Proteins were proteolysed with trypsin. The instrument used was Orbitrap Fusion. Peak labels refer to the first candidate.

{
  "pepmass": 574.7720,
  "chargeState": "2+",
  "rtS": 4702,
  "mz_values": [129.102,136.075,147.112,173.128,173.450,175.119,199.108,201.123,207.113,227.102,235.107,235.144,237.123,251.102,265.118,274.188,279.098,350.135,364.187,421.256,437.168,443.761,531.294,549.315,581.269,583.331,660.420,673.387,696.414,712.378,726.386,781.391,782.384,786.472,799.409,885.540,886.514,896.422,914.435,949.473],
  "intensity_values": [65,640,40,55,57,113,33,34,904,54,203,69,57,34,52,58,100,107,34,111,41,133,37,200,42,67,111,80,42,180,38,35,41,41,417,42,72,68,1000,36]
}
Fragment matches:
ion	m/z
y1	175.12
y2	274.19
y3	421.26
y4	549.32
y5	712.38
y6	799.41
y7	914.44
b2	235.11
b3	350.14
b4	437.17
y6-NH3	782.38
y7-H2O	896.42
a2	207.11
internal SY	251.10
internal YD	279.10
immonium Y	136.08
Candidate peptides:
1. AYDSYQFVR | 99%
Intensity explained: 76%
Backbone bonds with an ion: 7 of 8
Precursor neutral mass: 1147.529 Da